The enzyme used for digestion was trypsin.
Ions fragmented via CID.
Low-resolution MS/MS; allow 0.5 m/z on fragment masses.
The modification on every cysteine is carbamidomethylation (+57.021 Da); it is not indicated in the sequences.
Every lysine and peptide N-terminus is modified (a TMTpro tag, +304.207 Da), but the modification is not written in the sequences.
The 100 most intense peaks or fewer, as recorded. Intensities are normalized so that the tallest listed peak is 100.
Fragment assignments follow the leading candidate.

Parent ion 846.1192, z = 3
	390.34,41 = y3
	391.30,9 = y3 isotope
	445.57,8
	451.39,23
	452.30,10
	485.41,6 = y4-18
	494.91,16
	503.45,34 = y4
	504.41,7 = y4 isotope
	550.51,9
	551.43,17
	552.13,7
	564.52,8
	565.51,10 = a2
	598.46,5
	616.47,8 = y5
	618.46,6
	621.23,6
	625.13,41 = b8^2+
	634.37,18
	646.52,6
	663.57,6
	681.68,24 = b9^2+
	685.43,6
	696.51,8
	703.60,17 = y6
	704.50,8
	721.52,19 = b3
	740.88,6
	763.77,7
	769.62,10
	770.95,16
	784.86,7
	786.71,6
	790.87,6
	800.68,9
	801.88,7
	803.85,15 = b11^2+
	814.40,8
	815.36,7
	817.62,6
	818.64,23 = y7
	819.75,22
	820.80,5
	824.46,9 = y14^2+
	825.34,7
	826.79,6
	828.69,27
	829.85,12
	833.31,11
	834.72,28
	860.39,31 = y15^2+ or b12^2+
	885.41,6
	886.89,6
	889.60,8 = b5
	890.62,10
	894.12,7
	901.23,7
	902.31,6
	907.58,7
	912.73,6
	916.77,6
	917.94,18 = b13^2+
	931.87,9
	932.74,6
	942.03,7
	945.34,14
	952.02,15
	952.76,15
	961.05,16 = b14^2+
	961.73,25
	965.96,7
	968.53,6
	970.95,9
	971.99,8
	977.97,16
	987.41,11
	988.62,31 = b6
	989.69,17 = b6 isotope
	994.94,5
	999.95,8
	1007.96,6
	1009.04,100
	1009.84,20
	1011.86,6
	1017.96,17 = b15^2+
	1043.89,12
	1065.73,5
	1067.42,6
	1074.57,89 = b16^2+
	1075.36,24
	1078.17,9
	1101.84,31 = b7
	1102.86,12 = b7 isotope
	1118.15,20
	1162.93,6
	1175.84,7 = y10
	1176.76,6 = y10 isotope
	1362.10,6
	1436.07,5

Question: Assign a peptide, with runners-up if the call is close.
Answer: CQQPAVIFIDEIDSLLSQR
Probability correct: 99%